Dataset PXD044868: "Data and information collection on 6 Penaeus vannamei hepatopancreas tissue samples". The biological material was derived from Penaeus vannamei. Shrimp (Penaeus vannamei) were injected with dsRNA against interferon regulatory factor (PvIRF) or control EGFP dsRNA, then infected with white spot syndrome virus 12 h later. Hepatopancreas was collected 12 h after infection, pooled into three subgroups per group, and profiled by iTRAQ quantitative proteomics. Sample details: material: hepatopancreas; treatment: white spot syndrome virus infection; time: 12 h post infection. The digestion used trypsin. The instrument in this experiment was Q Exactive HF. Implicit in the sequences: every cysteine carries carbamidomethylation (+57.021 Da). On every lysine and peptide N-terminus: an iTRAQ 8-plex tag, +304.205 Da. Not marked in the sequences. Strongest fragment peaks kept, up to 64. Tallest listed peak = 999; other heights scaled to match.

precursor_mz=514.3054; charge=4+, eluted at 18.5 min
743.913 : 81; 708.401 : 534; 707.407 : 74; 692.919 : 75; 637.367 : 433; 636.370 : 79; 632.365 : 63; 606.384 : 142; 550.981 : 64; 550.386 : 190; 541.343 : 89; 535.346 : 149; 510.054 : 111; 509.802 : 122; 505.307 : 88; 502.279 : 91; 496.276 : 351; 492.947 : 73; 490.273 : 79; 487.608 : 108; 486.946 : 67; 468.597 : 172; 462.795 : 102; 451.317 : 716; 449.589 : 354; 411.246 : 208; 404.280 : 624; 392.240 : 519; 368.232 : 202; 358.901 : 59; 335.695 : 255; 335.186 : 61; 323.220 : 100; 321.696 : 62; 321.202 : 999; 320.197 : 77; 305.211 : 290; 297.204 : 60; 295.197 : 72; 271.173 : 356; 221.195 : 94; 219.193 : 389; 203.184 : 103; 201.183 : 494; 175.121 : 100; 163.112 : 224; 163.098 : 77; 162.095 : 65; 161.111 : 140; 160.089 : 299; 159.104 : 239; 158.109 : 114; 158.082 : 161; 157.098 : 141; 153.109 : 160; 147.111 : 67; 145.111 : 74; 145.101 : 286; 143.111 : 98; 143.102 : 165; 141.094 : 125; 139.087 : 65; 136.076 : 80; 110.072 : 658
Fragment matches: 451.317 [y1 +K] | 550.386 [y2 +V] | 692.919 [y7^2] | 550.981 [y9^3 +HE] | 404.280 [b1 +V] | 541.343 [b2 +H] | 271.173 [b2^2] | 335.695 [b3^2 +E] | 368.232 [b4^3 +K] | 411.246 [b5^3 +E] | 449.589 [b6^3 +D] | 468.597 [b7^3 +G] | 502.279 [b8^3 +T] | 743.913 [b8-H2O^2] | 509.802 [precursor-H2O^4] | 510.054 [precursor-NH3^4] | 110.072 [H immonium] | 305.211 [whole tag]
Top hit: VHEKEDGTVK 99%
Calculated mass: 2053.1936 Da
Intensity explained: 36%
Source protein: Signal peptidase complex catalytic subunit SEC11 (C7M84_004526, A0A423UAZ2)
Taxon: Penaeus vannamei
Order not shown by the fragments: none